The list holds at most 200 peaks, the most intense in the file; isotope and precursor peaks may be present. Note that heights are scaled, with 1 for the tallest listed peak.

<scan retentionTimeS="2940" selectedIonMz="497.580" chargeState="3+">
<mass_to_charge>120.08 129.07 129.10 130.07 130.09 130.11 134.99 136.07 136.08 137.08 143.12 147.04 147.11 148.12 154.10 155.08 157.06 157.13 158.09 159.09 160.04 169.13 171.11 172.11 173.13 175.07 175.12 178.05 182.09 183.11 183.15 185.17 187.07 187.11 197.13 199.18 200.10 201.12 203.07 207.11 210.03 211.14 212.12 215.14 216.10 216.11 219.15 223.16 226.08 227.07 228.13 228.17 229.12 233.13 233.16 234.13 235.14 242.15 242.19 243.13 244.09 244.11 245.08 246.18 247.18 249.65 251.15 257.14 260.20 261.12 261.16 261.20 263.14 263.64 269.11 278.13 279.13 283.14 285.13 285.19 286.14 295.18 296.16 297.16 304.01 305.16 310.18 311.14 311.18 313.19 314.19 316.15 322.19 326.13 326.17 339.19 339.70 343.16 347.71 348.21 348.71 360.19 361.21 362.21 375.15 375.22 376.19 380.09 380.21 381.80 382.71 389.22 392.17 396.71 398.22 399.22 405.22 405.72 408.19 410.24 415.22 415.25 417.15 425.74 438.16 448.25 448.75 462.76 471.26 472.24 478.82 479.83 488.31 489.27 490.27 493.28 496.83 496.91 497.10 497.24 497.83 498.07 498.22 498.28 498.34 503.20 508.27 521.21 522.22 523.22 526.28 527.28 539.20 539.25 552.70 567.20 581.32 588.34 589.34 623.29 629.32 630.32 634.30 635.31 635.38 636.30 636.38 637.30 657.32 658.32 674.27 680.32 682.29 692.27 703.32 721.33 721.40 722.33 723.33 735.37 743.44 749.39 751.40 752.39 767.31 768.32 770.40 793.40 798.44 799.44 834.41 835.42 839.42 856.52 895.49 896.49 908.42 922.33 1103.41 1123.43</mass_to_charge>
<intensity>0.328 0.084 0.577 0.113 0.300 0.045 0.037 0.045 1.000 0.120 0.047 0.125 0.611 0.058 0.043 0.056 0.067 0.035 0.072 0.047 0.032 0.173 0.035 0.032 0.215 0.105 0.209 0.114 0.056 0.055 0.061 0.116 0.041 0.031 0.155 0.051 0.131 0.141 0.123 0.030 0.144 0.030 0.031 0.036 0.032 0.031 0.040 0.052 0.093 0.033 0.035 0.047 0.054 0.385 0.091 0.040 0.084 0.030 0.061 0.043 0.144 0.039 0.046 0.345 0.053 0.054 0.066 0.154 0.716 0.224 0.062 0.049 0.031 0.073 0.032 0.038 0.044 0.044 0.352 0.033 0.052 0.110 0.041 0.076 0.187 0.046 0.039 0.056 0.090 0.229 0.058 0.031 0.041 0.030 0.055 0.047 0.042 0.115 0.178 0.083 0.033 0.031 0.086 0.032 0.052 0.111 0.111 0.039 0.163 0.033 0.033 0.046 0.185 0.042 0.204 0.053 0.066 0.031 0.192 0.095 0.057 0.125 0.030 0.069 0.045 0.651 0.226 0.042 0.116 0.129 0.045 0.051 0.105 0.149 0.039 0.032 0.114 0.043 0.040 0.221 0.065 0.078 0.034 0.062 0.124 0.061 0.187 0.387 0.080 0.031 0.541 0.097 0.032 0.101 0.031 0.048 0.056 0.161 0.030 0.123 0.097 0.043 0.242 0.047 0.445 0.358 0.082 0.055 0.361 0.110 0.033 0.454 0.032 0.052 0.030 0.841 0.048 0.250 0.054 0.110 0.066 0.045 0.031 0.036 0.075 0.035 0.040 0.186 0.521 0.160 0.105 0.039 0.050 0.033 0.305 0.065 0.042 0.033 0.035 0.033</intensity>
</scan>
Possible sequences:
1. HFLQMLSLENCR, 99%
PTMs: none
Elemental formula: C64H103N19O18S2
Explained intensity: 25%
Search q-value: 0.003
Source protein: NACHT, LRR and PYD domains-containing protein 7 (NLRP7, Q8WX94)
Observed mass: 1489.718 Da
Order taken from the database: H1-F2
Interpreted peaks: 120.08 (imm F) | 158.09 (y1-NH3) | 175.12 (y1) | 257.14 (a2) | 263.64 (b4(2+)) | 278.13 (y2) | 285.13 (b2) | 286.14 (b2 iso1) | 375.15 (y3-NH3) | 380.21 (b3-H2O) | 389.22 (internal FLQ) | 392.17 (y3) | 398.22 (b3) | 399.22 (b3 iso1) | 498.28 (a4) | 503.20 (y4-H2O) | 508.27 (b4-H2O) | 521.21 (y4) | 522.22 (y4 iso1) | 523.22 (y4 iso2) | 526.28 (b4) | 527.28 (b4 iso1) | 629.32 (a5) | 630.32 (a5 iso1) | 634.30 (y5) | 657.32 (b5) | 658.32 (b5 iso1) | 703.32 (y6-H2O) | 721.33 (y6) | 722.33 (y6 iso1) | 723.33 (y6 iso2) | 752.39 (b6-H2O) | 770.40 (b6) | 834.41 (y7) | 835.42 (y7 iso1) | 839.42 (b7-H2O)

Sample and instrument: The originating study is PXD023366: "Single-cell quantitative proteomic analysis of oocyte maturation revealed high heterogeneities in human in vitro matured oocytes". Biological source: Homo sapiens. Sample details: material: oocyte (single cell); time: germinal vesicle stage; treatment: none (immature). Digestion was done with trypsin. Fragmentation: HCD; instrument: Q Exactive HF.